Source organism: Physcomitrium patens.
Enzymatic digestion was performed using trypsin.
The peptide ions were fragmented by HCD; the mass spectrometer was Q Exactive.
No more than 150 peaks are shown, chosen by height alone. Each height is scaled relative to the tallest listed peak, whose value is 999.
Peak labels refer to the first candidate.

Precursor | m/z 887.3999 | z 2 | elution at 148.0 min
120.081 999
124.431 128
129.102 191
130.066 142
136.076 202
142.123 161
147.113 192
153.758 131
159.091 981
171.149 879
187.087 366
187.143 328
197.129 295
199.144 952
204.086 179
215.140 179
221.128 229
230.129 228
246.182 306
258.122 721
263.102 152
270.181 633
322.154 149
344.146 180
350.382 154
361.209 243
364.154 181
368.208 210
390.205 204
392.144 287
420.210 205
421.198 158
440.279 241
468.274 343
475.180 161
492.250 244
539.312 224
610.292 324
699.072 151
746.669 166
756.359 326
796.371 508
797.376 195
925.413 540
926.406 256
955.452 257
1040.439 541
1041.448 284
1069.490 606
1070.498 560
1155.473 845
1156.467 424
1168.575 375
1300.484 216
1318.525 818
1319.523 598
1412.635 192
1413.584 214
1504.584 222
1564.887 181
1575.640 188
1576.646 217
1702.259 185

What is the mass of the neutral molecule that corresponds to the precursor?
Neutral mass = 2 × (m/z − 1.00728) = 1772.785 Da.

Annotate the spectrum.
390.205 (y3), 610.292 (y5), 796.371 (y6), 925.413 (y7), 1040.439 (y8), 1155.473 (y9), 1318.525 (y10), 1504.584 (y11), 1575.640 (y12), 199.144 (b2), 270.181 (b3), 171.149 (a2), 230.129 (AW-CO internal), 258.122 (AW internal), 136.076 (imm. Y), 159.091 (imm. W), 797.376 (y6+i), 1041.448 (y8+i), 1156.467 (y9+i), 1319.523 (y10+i), 1576.646 (y12+i)

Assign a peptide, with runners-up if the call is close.
VVAWYDN(+0.98)EWGYSQR
Est. probability: 0.99